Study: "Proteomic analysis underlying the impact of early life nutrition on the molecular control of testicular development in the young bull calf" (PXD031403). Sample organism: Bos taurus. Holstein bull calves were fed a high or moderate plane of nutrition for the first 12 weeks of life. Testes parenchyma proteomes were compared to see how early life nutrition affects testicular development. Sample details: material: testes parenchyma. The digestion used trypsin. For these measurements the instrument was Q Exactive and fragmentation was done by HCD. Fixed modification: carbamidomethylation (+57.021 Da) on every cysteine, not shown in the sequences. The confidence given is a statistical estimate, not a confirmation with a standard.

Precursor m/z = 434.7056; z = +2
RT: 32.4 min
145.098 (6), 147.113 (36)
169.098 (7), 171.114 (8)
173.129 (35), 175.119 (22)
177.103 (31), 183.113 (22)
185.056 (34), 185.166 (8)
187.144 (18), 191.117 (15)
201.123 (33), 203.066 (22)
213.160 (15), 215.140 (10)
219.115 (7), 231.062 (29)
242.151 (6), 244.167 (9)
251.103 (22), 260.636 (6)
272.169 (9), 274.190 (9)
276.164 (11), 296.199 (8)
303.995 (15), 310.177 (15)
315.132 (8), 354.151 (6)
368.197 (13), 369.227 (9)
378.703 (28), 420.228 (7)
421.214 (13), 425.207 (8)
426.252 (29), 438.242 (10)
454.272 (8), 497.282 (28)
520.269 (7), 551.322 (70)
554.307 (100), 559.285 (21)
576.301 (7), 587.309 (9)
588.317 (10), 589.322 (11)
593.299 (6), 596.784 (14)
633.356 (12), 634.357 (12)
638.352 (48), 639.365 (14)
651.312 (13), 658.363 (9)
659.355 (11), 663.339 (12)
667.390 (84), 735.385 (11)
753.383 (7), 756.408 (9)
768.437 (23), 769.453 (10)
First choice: DDQLSYK
P(correct): 0.90
Other contenders: none in contention
Mods: none
Molecular formula: C37H57N9O15
Bond coverage: 4 of 6
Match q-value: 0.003
Taxon: Bos taurus
Neutral mass: 867.397 Da
Stretches of unproven order: Q3-S5
Interpreted peaks: 147.113 [y1]; 203.066 [a2]; 231.062 [b2]; 310.177 [y2]; 638.352 [y5]; 753.383 [y6]